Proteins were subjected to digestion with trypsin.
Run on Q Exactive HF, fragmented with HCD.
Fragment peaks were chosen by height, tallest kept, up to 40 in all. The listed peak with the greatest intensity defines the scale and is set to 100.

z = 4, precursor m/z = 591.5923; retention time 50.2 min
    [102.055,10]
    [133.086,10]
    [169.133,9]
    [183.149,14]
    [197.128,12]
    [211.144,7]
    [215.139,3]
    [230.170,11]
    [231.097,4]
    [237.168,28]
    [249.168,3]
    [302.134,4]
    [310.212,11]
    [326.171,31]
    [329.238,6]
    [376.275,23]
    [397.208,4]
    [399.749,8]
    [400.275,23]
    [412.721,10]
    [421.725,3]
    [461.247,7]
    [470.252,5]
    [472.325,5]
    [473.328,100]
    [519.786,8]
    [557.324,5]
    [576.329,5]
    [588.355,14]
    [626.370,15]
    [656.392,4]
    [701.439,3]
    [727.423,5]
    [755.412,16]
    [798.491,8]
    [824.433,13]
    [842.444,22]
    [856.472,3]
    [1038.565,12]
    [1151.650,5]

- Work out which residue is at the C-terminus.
  Lysine, written K.

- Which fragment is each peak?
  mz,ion
102.055,imm E
169.133,internal PV-CO
183.149,internal PL-CO
197.128,internal PV
211.144,internal PL
215.139,internal LT
230.170,whole tag
231.097,internal TE
237.168,y2++
302.134,internal TEA
310.212,internal PVL
326.171,internal PLN(deam)
329.238,b1+
376.275,y1+
397.208,internal APLN(deam)
399.749,y5++
400.275,b2+
473.328,y2+
588.355,y3+
626.370,b4+
701.439,y4+
755.412,b5+
798.491,y5+
824.433,b6-H2O+
842.444,b6+
1038.565,b8+
1151.650,b9+

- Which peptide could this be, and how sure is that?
  (tmt)-VAPEESPVLLTEAPLN(deam)PK(tmt)
ID confidence: 0.99

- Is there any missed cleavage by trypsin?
  Missed cleavages: none.

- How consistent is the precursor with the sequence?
  The calculated value is m/z 591.5923, and the resulting error is 0.0 ppm.

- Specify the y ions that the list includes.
  y1, y2, y3, y4 and y5.

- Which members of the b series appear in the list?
  b1, b2, b4, b5, b6, b8 and b9.